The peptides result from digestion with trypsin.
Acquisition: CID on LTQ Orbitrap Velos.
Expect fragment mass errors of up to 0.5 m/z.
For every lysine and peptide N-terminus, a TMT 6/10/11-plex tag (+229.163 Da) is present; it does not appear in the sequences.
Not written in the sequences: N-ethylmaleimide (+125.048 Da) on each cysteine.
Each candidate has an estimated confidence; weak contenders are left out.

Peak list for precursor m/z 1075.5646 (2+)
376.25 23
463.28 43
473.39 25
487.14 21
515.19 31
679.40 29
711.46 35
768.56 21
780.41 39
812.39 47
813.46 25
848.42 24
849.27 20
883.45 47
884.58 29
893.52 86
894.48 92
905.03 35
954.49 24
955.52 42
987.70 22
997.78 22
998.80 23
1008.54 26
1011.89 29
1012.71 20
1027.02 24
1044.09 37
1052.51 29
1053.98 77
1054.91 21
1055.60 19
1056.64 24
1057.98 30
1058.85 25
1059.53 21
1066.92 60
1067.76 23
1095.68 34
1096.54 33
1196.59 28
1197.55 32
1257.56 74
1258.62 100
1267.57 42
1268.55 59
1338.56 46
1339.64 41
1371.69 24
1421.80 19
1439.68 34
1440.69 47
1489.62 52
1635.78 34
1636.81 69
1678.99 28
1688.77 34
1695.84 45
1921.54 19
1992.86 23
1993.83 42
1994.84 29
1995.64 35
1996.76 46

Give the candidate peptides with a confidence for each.
  GCPVTAATSDLTSESK: 99%

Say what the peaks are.
y1	376.25
y2	463.28
a2	487.14
b2	515.19
y4	679.40
b4	711.46
y5	780.41
b5	812.39
b5 13C	813.46
b6	883.45
b6 13C	884.58
y6	893.52
b7	954.49
y7	1008.54
b8	1055.60
y8	1095.68
y9	1196.59
b10	1257.56
y10	1267.57
y11	1338.56
y11 13C	1339.64
y12-18	1421.80
y12	1439.68
y14	1635.78

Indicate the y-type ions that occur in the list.
y1, y2, y4, y5, y6, y7, y8, y9, y10, y11, y12 and y14.

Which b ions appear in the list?
b2, b4, b5, b6, b7, b8 and b10.

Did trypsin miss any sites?
Count: 0.

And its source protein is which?
Holocytochrome c-type synthase (Hccs, P53702), residues 38 to 53.